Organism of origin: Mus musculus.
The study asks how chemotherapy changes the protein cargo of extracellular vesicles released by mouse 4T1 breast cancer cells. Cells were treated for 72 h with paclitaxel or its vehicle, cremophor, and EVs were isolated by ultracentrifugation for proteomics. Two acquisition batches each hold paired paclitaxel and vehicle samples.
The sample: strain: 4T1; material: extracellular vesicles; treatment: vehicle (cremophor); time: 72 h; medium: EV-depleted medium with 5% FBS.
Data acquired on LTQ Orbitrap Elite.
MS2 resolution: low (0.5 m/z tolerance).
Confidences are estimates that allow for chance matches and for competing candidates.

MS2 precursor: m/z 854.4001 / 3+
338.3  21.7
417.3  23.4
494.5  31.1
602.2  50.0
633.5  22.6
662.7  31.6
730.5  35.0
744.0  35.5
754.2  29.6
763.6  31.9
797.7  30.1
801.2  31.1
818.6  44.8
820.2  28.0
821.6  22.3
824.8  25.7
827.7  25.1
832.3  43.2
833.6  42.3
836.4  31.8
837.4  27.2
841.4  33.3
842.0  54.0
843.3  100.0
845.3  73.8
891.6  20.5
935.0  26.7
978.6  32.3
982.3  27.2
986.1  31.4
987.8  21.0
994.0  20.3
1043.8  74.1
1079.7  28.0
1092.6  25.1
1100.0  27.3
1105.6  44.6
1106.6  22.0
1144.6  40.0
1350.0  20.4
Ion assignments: no ion series assigned
Possible peptides: not identified
Neutral mass: 2560.178 Da